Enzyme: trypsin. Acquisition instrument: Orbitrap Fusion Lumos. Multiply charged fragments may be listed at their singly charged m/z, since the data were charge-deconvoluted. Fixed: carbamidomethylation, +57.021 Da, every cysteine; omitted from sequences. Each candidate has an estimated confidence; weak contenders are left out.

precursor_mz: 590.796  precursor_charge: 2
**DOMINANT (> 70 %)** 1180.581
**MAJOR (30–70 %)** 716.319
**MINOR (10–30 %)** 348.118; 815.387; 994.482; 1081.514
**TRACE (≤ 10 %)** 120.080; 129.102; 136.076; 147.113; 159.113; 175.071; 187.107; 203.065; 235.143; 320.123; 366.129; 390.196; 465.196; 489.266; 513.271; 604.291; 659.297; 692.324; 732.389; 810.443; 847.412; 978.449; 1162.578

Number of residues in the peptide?
Number of residues: 10.

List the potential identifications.
VSFDKDVNEK, 99%

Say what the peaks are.
120.080 imm F
129.102 y1-H2O
147.113 y1
159.113 a2
187.107 b2
390.196 y3
489.266 y4
604.291 y5
692.324 b6
732.389 y6
847.412 y7
994.482 y8
1081.514 y9
1180.581 p

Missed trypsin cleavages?
1, namely after K5.

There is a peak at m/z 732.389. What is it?
m/z 732.389 is y6: the last 6 residues (KDVNEK), charge 1+.